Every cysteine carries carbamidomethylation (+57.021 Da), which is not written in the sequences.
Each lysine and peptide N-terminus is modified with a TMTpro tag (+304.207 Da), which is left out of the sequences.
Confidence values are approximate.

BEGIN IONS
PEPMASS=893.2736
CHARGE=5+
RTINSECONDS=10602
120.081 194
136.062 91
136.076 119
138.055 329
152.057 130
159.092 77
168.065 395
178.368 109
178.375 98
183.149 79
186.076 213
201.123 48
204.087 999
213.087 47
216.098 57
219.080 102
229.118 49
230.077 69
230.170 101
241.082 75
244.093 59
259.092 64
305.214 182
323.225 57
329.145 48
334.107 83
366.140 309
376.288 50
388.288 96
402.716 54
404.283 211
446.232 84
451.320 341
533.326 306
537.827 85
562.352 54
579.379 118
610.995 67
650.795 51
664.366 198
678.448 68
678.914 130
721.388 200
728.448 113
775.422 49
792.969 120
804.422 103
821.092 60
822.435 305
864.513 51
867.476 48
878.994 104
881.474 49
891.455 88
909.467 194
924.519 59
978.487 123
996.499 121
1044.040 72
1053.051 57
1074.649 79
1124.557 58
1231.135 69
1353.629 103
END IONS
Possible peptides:
* MFILDKVEGDTCSLNEFSITGSTYAPIGEVQK (0.90)
PTMs: only the fixed ones | Elemental formula: C180[13C]21H320N40[15N]6O62S2 | Matched intensity: 24% | Cleavages seen: 12 of 31 | From protein: Sarcoplasmic/endoplasmic reticulum calcium ATPase 2 (Atp2a2, O55143) | Neutral mass: 4461.332 Da
Peaks accounted for:
* 120.081 = immonium F
* 136.076 = immonium Y
* 305.214 = tag ion
* 451.320 = y1
* 537.827 = y7 2+
* 562.352 = y2-NH3
* 579.379 = y2
* 678.448 = y3
* 678.914 = b6 2+
* 728.448 = b7 2+
* 792.969 = b8 2+
* 864.513 = y5
* 878.994 = b10 2+
* 924.519 = b5
* 1044.040 = b13-H2O 2+
* 1053.051 = b13 2+
* 1074.649 = y7
* 1231.135 = b16 2+

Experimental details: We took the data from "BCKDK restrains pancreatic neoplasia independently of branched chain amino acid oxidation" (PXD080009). The sample material stems from Mus musculus. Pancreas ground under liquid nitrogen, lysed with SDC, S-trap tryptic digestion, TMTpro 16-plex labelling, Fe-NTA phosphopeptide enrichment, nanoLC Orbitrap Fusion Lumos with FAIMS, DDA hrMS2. Digestion: trypsin. Fragment spectra were generated by HCD and measured on Orbitrap Fusion Lumos.